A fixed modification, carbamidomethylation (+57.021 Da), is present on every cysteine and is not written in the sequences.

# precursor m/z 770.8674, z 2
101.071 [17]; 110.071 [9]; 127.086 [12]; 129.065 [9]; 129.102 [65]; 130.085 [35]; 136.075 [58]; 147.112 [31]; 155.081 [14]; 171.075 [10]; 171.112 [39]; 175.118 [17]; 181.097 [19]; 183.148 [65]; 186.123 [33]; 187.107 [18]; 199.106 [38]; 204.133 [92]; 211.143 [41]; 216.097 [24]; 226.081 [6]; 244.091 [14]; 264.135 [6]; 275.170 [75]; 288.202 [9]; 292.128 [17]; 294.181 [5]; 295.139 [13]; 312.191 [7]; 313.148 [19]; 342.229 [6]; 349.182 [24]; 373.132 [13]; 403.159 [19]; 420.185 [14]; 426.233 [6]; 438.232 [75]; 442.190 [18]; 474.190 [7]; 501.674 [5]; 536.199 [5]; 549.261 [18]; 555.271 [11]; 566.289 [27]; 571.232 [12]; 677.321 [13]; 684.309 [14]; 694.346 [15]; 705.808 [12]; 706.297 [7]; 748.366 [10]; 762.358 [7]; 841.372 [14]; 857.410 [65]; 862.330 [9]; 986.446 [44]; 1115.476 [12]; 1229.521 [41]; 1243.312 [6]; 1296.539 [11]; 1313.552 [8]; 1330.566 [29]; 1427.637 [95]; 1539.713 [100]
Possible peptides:
  LPTNEEYQQYAGK (very strong)
PTMs: none
Formula: C68H101N17O24
Cleavages seen: 12 of 12
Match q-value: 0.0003
Identified fragments:
m/z 147.112: y1
m/z 204.133: y2
m/z 275.170: y3
m/z 438.232: y4
m/z 566.289: y5
m/z 694.346: y6
m/z 857.410: y7
m/z 986.446: y8
m/z 1229.521: y10
m/z 1330.566: y11
m/z 1427.637: y12
m/z 211.143: b2
m/z 312.191: b3
m/z 426.233: b4
m/z 555.271: b5
m/z 684.309: b6
m/z 129.102: y1-H2O
m/z 130.085: y1-NH3
m/z 186.123: y2-H2O
m/z 187.107: y2-NH3
m/z 549.261: y5-NH3
m/z 677.321: y6-NH3
m/z 1313.552: y11-NH3
m/z 705.808: y12-NH3 2+
m/z 294.181: b3-H2O
m/z 183.148: a2
m/z 762.358: parent-NH3 2+
m/z 129.065: int. AG
m/z 171.112: int. PT-CO
m/z 181.097: int. PT-H2O
m/z 199.106: int. PT
m/z 216.097: int. TN
m/z 226.081: int. NE-H2O
m/z 244.091: int. NE
m/z 264.135: int. YQ-CO
m/z 292.128: int. YQ
m/z 295.139: int. PTN-H2O
m/z 313.148: int. PTN
m/z 373.132: int. NEE
m/z 420.185: int. YQQ
m/z 442.190: int. PTNE
m/z 536.199: int. NEEY
m/z 571.232: int. PTNEE
m/z 101.071: immonium Q
m/z 136.075: immonium Y

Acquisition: enzyme=trypsin. Data were collected on Q Exactive. The peak lists were processed by MaxQuant, which moves fragments of known charge to their 1+ m/z.